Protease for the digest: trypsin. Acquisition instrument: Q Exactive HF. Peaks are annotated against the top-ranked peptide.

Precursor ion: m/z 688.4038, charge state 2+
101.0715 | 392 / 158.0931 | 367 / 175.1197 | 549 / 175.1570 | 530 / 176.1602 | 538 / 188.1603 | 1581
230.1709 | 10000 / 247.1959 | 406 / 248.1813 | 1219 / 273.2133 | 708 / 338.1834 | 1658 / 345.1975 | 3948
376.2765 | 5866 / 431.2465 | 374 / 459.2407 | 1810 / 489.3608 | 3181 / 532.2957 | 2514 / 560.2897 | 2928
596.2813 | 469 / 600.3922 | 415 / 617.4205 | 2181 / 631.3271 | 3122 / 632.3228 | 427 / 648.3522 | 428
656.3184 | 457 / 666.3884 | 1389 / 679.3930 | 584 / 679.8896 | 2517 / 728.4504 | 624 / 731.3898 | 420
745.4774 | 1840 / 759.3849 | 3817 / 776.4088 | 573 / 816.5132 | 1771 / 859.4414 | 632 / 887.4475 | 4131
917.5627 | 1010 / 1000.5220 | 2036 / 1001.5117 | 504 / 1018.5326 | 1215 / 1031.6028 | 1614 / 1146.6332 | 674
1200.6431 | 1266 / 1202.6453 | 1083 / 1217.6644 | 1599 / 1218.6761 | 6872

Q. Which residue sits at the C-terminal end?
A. Lysine, symbol K.

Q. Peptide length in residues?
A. 8 residues.

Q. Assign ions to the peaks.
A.
- y1, 376.2765
- y2, 489.3608
- y3, 617.4205
- y4, 745.4774
- y5, 816.5132
- y6, 917.5627
- y7, 1031.6028
- b1, 345.1975
- b2, 459.2407
- b3, 560.2897
- b4, 631.3271
- b5, 759.3849
- b6, 887.4475
- b7, 1000.5220
- y3-NH3, 600.3922
- y4-NH3, 728.4504
- a2, 431.2465
- a3, 532.2957
- a5, 731.3898
- p-H2O++, 679.3930
- p-NH3++, 679.8896
- Imm-Q, 101.0715
- intact tag, 230.1709

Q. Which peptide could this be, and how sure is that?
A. (tmt)-DNTAQQIK(tmt) (prob. 0.99)

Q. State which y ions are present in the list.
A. y1, y2, y3, y4, y5, y6 and y7.

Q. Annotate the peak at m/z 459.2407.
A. m/z 459.2407 = b2; the first 2 residues (DN), charge 1+.

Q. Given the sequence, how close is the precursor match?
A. By calculation the m/z is 688.4009, which means an error of +4.2 ppm.